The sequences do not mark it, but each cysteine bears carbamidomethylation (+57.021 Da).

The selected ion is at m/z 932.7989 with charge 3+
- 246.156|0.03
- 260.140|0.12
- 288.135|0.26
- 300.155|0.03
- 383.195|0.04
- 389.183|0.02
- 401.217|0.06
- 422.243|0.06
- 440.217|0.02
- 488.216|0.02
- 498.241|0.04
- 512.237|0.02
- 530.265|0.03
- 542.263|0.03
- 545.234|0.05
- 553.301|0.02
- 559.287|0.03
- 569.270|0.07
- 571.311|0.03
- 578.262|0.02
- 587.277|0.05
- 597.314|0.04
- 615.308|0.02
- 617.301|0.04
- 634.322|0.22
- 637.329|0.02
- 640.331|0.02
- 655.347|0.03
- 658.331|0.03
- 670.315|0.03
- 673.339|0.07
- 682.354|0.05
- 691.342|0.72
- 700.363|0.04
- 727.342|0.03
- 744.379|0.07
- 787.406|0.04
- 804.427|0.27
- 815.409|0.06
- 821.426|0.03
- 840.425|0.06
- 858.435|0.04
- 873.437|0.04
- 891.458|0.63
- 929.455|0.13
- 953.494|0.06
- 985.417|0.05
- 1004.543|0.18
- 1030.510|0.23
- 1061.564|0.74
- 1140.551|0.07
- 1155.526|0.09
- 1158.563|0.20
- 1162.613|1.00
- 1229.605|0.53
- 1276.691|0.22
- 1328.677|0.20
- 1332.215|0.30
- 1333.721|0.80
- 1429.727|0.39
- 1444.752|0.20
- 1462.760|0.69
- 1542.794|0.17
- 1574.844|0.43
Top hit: TAGEGPEEVDVAVLTVAQTNAFVHDAR
Assignment confidence: very strong
Other candidates: none in contention
PTMs: none
Formula: C120H190N34O43
Calculated mass: 2795.3726 Da
Backbone bonds with an ion: 14 of 26
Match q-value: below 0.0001
From protein: Signal recognition particle subunit SRP72 (TGRH88_005910, A0A7J6KEE9)
Annotation:
1229.605  y_11
1429.727  y_13
1030.510  y_9
1158.563  y_10
1328.677  y_12
1004.543  y_19-H2O++
1542.794  y_14
929.455  y_8
1155.526  b_12
1140.551  y_10-H2O
744.379  y_6
815.409  y_7
985.417  b_10
597.314  y_5
498.241  y_4
821.426  y_15++
727.342  y_6-NH3
246.156  y_2
615.308  y_11++
Probably co-isolated: TWIEGLTGLSIGPDFQK, charge 2, m/z 931.49; its peaks: b_2 288.135, b_3 401.217, y_3 422.243, b_4 530.265, y_5 634.322, y_6 691.342, b_6 700.363, y_7 804.427, b_8 858.435, y_8 891.458, y_10 1061.564, y_11 1162.613, y_15 1574.844

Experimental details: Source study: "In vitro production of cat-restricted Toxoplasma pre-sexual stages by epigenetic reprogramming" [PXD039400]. The study covers Homo sapiens and Toxoplasma gondii RH. Experimental condition: strain: RH AP2XII-1 mAID / AP2XI-2 mAID; material: infected human foreskin fibroblast cells; genotype: AP2XII-1 and AP2XI-2 conditional double knockdown (auxin-inducible degron); treatment: indole-3-acetic acid (AP2 depletion); time: 48 h; medium: DMEM with 10% fetal bovine serum. The protease used was trypsin. The peptides were measured on Q Exactive HF.